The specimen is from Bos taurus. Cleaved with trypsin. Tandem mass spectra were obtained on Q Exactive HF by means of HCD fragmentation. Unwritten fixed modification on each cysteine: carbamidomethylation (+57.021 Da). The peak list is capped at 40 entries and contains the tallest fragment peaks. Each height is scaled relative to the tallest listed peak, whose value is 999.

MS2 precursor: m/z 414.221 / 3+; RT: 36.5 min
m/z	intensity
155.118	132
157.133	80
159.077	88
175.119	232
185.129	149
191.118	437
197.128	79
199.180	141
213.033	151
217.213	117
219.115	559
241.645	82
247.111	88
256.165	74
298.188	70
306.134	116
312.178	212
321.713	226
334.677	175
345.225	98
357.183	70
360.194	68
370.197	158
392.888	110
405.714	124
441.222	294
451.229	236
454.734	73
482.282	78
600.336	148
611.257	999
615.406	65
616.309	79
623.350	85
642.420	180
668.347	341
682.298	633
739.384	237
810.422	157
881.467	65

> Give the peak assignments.
y1 +R: 175.119
y2 +H: 312.178
y3 +E: 441.222
y6 +GGL: 668.347
y6^2: 334.677
y7 +A: 739.384
y7^2: 370.197
y8 +A: 810.422
y8^2: 405.714
b2 +M[Oxidation]V: 247.111
b3 +L: 360.194
b8-CH4SO: 623.350
a2: 219.115
prec-CH4SO^3: 392.888
LAA internal: 256.165

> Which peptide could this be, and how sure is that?
M[Oxidation]VLAAAGGLEHR
Assignment confidence: 0.99

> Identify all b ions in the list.
b2 and b3.

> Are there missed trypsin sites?
It has none.

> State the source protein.
Cytochrome b-c1 complex subunit 1, mitochondrial (UQCRC1, P31800), residues 229 to 240.

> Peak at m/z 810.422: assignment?
For m/z 810.422, the assignment is y8: the last 8 residues (AAGGLEHR), charge 1+.